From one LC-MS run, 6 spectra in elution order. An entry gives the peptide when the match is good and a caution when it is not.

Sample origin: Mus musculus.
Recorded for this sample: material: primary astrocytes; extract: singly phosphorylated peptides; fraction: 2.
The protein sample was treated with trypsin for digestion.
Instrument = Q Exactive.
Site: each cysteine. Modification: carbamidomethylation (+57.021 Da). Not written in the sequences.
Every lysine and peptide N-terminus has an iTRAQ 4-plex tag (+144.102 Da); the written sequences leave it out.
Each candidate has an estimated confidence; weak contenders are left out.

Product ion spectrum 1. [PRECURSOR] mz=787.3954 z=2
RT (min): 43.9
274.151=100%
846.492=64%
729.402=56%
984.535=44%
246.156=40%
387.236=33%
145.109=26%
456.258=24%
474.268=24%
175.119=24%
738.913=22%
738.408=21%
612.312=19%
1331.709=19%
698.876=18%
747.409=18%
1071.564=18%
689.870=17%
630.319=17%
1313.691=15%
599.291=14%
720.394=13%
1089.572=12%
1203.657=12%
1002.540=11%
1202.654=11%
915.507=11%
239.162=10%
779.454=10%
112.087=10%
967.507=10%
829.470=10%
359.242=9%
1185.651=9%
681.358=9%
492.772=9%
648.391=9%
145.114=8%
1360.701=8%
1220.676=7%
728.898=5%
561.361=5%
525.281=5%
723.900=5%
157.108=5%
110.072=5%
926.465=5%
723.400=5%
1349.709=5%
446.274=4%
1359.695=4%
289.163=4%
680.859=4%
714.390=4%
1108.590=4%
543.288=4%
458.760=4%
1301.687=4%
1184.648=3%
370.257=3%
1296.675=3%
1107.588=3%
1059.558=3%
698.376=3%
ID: EISSS(ph)PTSKNR, probability 95%
Mods: phosphorylation on S5; Mass error: +0.6 ppm; Matched intensity: 56%; From protein: Serine/arginine repetitive matrix protein 2 (Srrm2, Q8BTI8); Order not shown by the fragments: S4-S5, P6-T7
Assignments: 175.119 (y1), 289.163 (y2), 561.361 (y3), 648.391 (y4), 846.492 (y6), 274.151 (b1), 387.236 (b2), 474.268 (b3), 157.108 (y1-H2O), 829.470 (y6-NH3), 915.507 (y7-H3PO4), 1002.540 (y8-H3PO4), 1089.572 (y9-H3PO4), 1202.654 (y10-H3PO4), 456.258 (b3-H2O), 543.288 (b4-H2O), 630.319 (b5-H3PO4), 1301.687 (b10-H3PO4), 246.156 (a1), 359.242 (a2), 446.274 (a3), 738.408 (precursor-H3PO4(2+)), 112.087 (R-NH3 immonium), 145.109 (tag ion), 738.913 (precursor-H3PO4(2+)+i), 1203.657 (y10-H3PO4+i)

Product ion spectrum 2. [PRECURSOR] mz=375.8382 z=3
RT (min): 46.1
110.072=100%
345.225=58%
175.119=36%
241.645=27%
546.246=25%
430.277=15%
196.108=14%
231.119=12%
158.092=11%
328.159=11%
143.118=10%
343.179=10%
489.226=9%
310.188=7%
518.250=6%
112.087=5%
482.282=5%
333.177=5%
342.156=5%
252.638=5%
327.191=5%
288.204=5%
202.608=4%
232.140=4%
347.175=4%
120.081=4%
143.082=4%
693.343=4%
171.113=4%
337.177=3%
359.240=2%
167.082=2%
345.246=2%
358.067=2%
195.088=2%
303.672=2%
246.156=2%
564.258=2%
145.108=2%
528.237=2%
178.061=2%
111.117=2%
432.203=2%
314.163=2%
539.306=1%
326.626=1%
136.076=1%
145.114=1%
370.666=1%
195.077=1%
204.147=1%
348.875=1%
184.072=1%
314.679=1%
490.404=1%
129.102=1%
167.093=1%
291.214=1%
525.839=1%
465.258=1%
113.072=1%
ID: SMS(ph)GGHGLR, probability 95%
Mods: phosphorylation on S3; Mass error: +0.7 ppm; Matched intensity: 71%; From protein: Tuberin (Tsc2, Q61037); Order not shown by the fragments: M2-G4
Assignments: 175.119 (y1), 288.204 (y2), 345.225 (y3), 482.282 (y4), 241.645 (y4(2+)), 539.306 (y5), 232.140 (b1), 158.092 (y1-NH3), 465.258 (y4-NH3), 333.177 (y7-H3PO4(2+)), 432.203 (b3-H3PO4), 489.226 (b4-H3PO4), 546.246 (b5-H3PO4), 342.156 (b6-H3PO4(2+)), 370.666 (b7-H3PO4(2+)), 204.147 (a1), 343.179 (precursor-H3PO4(3+)), 143.118 (GL-CO internal), 167.093 (GH-CO internal), 171.113 (GL internal), 195.088 (GH internal), 110.072 (H immonium), 112.087 (R-NH3 immonium), 145.108 (tag ion)

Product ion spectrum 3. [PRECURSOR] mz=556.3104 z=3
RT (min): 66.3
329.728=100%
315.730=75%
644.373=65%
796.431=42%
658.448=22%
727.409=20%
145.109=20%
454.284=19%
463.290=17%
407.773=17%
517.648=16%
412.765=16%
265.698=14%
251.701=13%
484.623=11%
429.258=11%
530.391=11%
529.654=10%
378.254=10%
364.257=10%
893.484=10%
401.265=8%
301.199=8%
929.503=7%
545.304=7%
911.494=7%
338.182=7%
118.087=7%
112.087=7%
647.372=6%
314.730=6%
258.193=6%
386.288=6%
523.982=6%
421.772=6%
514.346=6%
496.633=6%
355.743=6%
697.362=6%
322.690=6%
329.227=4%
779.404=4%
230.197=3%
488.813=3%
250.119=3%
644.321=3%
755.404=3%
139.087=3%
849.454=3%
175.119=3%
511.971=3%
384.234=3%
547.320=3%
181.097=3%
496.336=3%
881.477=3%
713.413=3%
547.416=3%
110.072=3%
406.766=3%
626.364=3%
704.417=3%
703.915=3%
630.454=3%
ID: LKQPST(ph)PTRTAV, probability 90%; or LKQPS(ph)TPTRTAV, probability 5%
Too few site-determining ions to place the modification firmly.
Mods: phosphorylation on T6; Mass error: +2.1 ppm; Matched intensity: 49%; From protein: Dual specificity mitogen-activated protein kinase kinase 2 (Map2k2, Q63932); Order not shown by the fragments: T8-A11
Assignments for the first candidate: 118.087 (y1), 547.320 (y5), 644.373 (y6), 322.690 (y6(2+)), 258.193 (b1), 530.391 (b2), 265.698 (b2(2+)), 658.448 (b3), 329.728 (b3(2+)), 378.254 (b4(2+)), 421.772 (b5(2+)), 626.364 (y6-H2O), 727.409 (y7-H3PO4), 911.494 (y9-H3PO4), 412.765 (b5-H2O(2+)), 463.290 (b6-H3PO4(2+)), 230.197 (a1), 630.454 (a3), 401.265 (KQ internal), 112.087 (R-NH3 immonium), 145.109 (tag ion)

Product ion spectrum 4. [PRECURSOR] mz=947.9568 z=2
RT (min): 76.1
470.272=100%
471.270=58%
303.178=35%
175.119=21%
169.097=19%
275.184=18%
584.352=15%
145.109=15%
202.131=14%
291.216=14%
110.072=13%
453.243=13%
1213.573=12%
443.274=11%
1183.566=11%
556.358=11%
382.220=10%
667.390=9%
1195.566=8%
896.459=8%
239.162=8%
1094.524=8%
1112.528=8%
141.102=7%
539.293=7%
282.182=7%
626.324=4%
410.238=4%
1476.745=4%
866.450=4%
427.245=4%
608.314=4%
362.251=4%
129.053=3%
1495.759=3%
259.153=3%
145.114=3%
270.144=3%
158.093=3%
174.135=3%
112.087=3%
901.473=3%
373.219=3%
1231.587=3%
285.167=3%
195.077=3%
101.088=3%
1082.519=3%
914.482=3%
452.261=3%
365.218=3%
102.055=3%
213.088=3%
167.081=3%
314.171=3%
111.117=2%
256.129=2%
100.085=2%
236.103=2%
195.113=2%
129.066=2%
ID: GTPALTSEAAQSS(ph)PPTR, probability 98%
Mods: phosphorylation on S13; Mass error: +1.9 ppm; Matched intensity: 76%; From protein: Ras-associating and dilute domain-containing protein (Radil, Q69Z89); Order not shown by the fragments: P3-A4, T6-E8, A9-S13, P15-T16
Assignments: 175.119 (y1), 373.219 (y3), 470.272 (y4), 202.131 (b1), 303.178 (b2), 471.270 (b4), 584.352 (b5), 901.473 (b8), 158.093 (y1-NH3), 452.261 (y4-H2O), 453.243 (y4-NH3), 539.293 (y5-H3PO4), 626.324 (y6-H3PO4), 896.459 (y9-H3PO4), 1112.528 (y11-H3PO4), 1213.573 (y12-H3PO4), 285.167 (b2-H2O), 382.220 (b3-H2O), 667.390 (b6-H2O), 174.135 (a1), 275.184 (a2), 443.274 (a4), 556.358 (a5), 141.102 (PA-CO internal), 169.097 (PA internal), 195.113 (PP internal), 270.144 (TPA internal), 282.182 (PAL internal), 102.055 (E immonium), 112.087 (R-NH3 immonium), 145.109 (tag ion)

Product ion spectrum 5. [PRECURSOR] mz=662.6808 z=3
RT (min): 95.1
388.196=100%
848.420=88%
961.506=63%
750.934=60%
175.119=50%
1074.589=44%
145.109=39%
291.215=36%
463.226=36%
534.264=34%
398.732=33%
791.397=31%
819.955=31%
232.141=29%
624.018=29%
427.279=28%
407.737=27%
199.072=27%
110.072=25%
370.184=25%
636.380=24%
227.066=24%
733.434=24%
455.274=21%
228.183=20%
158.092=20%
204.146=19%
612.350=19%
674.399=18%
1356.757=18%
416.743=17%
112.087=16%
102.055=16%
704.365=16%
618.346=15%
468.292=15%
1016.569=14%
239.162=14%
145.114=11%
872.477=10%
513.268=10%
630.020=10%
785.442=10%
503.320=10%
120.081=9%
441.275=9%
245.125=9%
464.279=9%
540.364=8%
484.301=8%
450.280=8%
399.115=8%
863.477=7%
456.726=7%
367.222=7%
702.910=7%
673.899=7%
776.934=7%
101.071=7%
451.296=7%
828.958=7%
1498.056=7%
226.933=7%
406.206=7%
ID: SSS(ph)PGKLLGSGLAGGSSR, probability 90%; or SS(ph)SPGKLLGSGLAGGSSR, probability 10%
Too few site-determining ions to place the modification firmly.
Mods: phosphorylation on S3; Mass error: +1.0 ppm; Matched intensity: 57%; From protein: CLIP-associating protein 1 (Clasp1, Q80TV8); Order not shown by the fragments: S2-S3, P4-G5, G11-L12, G15-S17
Assignments for the first candidate: 175.119 (y1), 406.206 (y4), 463.226 (y5), 534.264 (y6), 704.365 (y8), 791.397 (y9), 848.420 (y10), 961.506 (y11), 1074.589 (y12), 673.899 (y13(2+)), 750.934 (y15(2+)), 232.141 (b1), 456.726 (b6(2+)), 513.268 (b7(2+)), 158.092 (y1-NH3), 245.125 (y2-NH3), 785.442 (y16-H3PO4(2+)), 828.958 (y17-H3PO4(2+)), 388.196 (b3-H3PO4), 407.737 (b6-H3PO4(2+)), 464.279 (b7-H3PO4(2+)), 204.146 (a1), 630.020 (precursor-H3PO4(3+)), 427.279 (PGK internal), 540.364 (PGKL internal), 112.087 (R-NH3 immonium), 145.109 (tag ion)

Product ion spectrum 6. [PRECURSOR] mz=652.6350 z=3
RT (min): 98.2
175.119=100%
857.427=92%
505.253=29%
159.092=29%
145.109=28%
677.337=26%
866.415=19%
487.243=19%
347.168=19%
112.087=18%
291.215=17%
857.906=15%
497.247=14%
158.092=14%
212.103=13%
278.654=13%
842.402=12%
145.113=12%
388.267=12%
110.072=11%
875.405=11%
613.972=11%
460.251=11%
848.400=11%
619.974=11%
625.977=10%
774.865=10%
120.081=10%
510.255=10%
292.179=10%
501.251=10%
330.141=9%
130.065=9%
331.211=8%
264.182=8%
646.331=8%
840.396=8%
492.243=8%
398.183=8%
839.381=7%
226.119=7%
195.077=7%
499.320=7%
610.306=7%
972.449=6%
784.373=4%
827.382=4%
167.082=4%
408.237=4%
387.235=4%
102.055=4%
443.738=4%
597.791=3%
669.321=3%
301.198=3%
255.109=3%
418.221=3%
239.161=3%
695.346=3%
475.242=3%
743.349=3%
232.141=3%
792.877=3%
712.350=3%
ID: FGSS(ph)PQRDPNWIGDR, probability 70%; or FGS(ph)SPQRDPNWIGDR, probability 25%
Too few site-determining ions to place the modification firmly.
From protein: Protein CASC3 (Casc3, Q8K3W3)
Assignments for the first candidate: 175.119 (y1), 347.168 (y3), 460.251 (y4), 646.331 (y5), 857.427 (y7), 972.449 (y8), 677.337 (y11(2+)), 292.179 (b1), 158.092 (y1-NH3), 330.141 (y3-NH3), 743.349 (y6-NH3), 840.396 (y7-NH3), 418.221 (b3-H2O), 505.253 (b4-H3PO4), 443.738 (b7-H3PO4(2+)), 501.251 (b8-H3PO4(2+)), 842.402 (b14-H3PO4(2+)), 264.182 (a1), 408.237 (a3), 619.974 (precursor-H3PO4(3+)), 212.103 (PN internal), 226.119 (PQ internal), 398.183 (PNW internal), 497.247 (PQRD internal), 112.087 (R-NH3 immonium), 120.081 (F immonium), 159.092 (W immonium), 145.109 (tag ion)